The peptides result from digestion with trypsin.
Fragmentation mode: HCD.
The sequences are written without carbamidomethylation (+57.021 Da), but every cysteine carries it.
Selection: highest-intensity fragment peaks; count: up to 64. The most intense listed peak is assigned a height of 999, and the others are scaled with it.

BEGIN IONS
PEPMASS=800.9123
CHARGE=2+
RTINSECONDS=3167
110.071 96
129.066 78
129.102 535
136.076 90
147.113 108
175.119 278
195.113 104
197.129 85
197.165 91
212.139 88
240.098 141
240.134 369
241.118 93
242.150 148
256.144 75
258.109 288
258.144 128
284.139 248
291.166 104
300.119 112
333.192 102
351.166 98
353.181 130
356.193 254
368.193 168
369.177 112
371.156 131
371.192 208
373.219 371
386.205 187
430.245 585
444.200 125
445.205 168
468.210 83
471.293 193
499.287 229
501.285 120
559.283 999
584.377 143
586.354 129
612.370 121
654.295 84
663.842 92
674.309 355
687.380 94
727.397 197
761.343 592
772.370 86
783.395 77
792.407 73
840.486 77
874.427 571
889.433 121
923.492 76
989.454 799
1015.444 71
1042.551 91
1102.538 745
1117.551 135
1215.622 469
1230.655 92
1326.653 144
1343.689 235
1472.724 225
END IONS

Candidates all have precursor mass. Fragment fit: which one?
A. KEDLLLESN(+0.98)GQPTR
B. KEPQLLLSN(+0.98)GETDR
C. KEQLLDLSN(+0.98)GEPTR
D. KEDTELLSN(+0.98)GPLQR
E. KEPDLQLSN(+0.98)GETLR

Chosen: C (KEQLLDLSN(+0.98)GEPTR).

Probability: 0.99
Marked peaks: 175.119 is y1, 240.098 is EQ-H2O internal, 240.134 is b2-H2O, 241.118 is b2-NH3, 242.150 is QL internal, 258.109 is EQ internal, 258.144 is b2, 353.181 is EQL-H2O internal, 356.193 is y3-NH3, 368.193 is b3-H2O, 369.177 is b3-NH3, 371.192 is EQL internal, 373.219 is y3, 386.205 is b3, 471.293 is a4, 499.287 is b4, 559.283 is y5, 584.377 is a5, 612.370 is b5, 674.309 is y6, 727.397 is b6, 761.343 is y7, 792.407 is precursor-NH3^2+, 840.486 is b7, 874.427 is y8, 989.454 is y9, 1042.551 is b9, 1102.538 is y10, 1215.622 is y11, 1326.653 is y12-NH3, 1343.689 is y12, 1472.724 is y13